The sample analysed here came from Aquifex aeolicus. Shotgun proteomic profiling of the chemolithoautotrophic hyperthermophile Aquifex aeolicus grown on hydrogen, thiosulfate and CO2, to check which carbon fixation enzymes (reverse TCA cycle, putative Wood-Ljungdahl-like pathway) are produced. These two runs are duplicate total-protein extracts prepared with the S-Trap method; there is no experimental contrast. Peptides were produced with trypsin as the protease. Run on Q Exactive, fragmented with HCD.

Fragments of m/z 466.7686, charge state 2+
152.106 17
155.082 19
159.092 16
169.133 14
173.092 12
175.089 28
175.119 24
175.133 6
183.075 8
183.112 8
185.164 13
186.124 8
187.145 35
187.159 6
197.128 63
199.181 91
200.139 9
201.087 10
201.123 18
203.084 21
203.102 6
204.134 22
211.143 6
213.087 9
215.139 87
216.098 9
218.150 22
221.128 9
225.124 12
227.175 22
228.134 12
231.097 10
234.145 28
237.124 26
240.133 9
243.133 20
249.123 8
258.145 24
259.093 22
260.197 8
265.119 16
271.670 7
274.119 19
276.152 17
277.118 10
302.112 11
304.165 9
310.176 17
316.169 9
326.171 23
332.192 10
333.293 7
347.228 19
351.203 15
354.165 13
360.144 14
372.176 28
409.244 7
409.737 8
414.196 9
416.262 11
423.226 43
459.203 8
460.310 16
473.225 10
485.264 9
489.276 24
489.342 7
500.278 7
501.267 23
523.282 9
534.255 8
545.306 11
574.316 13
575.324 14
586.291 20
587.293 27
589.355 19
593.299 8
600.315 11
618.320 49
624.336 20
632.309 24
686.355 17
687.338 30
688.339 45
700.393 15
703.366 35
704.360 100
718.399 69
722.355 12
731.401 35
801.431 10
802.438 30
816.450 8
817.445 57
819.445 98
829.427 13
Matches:
  LTEELLSK 99%
PTMs: none | Molecular formula: C41H73N9O15 | Bonds covered: 6 of 7 | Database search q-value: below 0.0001 | Measured neutral mass: 931.523 Da
Fragment matches:
| m/z | ion |
|---|---|
| 819.445 | y7 |
| 215.139 | b2 |
| 718.399 | y6 |
| 197.128 | b2-H2O |
| 187.145 | a2 |
| 234.145 | y2 |
| 372.176 | int(EEL) |
| 326.171 | b3-H2O |
| 347.228 | y3 |
| 589.355 | y5 |
| 460.310 | y4 |
| 700.393 | y6-H2O |
| 354.165 | int(EEL-H2O) |
| 473.225 | b4 |
| 801.431 | y7-H2O |
Probable co-eluting peptide: ILEELNAK, charge 2, m/z 465.27; its peaks: y2 218.150, b2 227.175, y3 332.192, b4 485.264, y5 574.316, y6 703.366, y7 816.450